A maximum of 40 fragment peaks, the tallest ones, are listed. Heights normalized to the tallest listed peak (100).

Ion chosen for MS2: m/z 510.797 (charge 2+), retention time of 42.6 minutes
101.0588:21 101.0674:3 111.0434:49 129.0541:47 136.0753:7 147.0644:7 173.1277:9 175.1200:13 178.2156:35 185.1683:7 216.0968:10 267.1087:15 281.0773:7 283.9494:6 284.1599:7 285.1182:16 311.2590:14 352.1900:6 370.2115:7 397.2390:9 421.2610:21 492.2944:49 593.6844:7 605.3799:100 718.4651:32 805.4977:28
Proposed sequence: GGTSIIAFVR, probability 99%
Mods: none | Molecular formula: C46H77N13O13 | Share of listed intensity explained: 51% | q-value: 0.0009 | Source protein: Uncharacterized protein (I4F81_009731, A0ACC3CAP4) | Residues: 1151-1160 | Residues the ladder does not order: G1-T3, F8-V9
Matched peaks: 175.1200 y1; 421.2610 y3; 492.2944 y4; 605.3799 y5; 718.4651 y6; 805.4977 y7; 216.0968 b3; 285.1182 b4-H2O

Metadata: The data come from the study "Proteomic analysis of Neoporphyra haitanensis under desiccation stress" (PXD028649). The sample was prepared from Pyropia haitanensis. Sample conditions: material: thalli; treatment: hydrated (control). Protease: trypsin. The instrument in this experiment was Orbitrap Fusion Lumos; ions were fragmented by HCD.